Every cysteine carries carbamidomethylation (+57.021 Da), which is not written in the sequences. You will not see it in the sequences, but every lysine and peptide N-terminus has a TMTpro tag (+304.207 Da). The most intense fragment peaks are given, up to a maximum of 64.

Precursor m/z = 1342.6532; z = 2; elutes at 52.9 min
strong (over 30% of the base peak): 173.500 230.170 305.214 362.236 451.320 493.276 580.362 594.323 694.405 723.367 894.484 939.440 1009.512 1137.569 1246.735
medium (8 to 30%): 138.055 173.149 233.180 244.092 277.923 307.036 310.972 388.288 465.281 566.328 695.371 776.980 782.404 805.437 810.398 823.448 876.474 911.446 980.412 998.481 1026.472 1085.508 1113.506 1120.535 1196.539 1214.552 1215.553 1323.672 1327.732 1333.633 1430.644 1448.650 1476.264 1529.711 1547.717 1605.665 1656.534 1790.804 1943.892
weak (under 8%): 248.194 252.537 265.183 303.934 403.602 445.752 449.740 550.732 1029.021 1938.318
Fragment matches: 451.320 = y1 +K, 580.362 = y2 +E, 694.405 = y3 +N, 823.448 = y4 +E, 894.484 = y5 +A, 1009.512 = y6 +D, 1137.569 = y7 +Q, 1323.672 = y9 +SV, 362.236 = b1 +G, 493.276 = b2 +M, 594.323 = b3 +T, 723.367 = b4 +E, 810.398 = b5 +S, 939.440 = b6 +E, 1026.472 = b7 +S, 1113.506 = b8 +S, 1214.552 = b9 +T, 1448.650 = b11 +FS, 1547.717 = b12 +V, 1790.804 = b14 +QD, 805.437 = y4-H2O, 876.474 = y5-H2O, 1120.535 = y7-NH3, 1196.539 = b9-H2O, 1430.644 = b11-H2O, 1529.711 = b12-H2O, 465.281 = a2, 566.328 = a3, 695.371 = a4, 782.404 = a5, 911.446 = a6, 998.481 = a7, 1085.508 = a8, 1333.633 = precursor-H2O++, 244.092 = internal-QD, 305.214 = intact tag
Rank 1: GMTESESSTFSVQDAENEK
Certainty: good, 90%
Modifications: only the fixed ones
Precursor error: +5.2 ppm
Explained intensity: 69%
Bonds covered: 18 of 18
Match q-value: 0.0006
Source protein: Solute carrier family 39 member 10 (Slc39a10, D4A517)
Location: 52-70
Organism: Rattus norvegicus
Order not shown by the fragments: none

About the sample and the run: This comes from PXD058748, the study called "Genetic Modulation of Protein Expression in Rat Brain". Sample origin: Rattus norvegicus. Conditions of this sample: material: whole brain. Peptides were produced with trypsin as the protease. The measurements used Orbitrap Fusion as the mass spectrometer and HCD for fragmentation.